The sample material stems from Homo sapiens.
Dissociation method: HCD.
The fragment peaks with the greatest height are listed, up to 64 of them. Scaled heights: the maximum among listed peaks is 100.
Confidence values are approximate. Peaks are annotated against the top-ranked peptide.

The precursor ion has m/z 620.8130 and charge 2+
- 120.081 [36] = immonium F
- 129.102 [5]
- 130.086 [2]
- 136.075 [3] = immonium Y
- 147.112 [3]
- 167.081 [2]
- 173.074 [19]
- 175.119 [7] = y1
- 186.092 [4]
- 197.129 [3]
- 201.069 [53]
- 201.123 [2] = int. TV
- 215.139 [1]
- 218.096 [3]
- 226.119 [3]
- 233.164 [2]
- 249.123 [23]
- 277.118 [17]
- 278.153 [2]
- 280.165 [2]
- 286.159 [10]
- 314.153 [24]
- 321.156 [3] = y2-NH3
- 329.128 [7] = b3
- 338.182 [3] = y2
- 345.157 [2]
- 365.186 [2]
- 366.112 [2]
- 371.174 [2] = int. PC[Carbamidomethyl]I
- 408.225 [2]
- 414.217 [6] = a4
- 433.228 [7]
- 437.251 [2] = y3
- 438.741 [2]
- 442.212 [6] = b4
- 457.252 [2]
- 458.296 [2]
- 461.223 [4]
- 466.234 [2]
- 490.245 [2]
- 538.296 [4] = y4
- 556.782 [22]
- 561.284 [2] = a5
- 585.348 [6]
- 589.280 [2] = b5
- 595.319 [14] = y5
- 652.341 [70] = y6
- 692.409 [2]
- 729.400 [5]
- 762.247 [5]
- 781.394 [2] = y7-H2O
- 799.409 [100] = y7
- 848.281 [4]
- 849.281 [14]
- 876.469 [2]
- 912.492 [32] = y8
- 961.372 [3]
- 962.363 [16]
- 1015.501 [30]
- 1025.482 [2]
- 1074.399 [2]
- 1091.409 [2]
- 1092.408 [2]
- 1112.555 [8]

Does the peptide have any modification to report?
Yes. To report: carbamidomethylation on C3.

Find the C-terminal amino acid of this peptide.
Residue: arginine (R).

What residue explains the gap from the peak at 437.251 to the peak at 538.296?
The separation is 101.045, consistent with threonine (T) at residue mass 101.048.

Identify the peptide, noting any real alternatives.
APC[Carbamidomethyl]IFGGTVYR
Match probability: 99%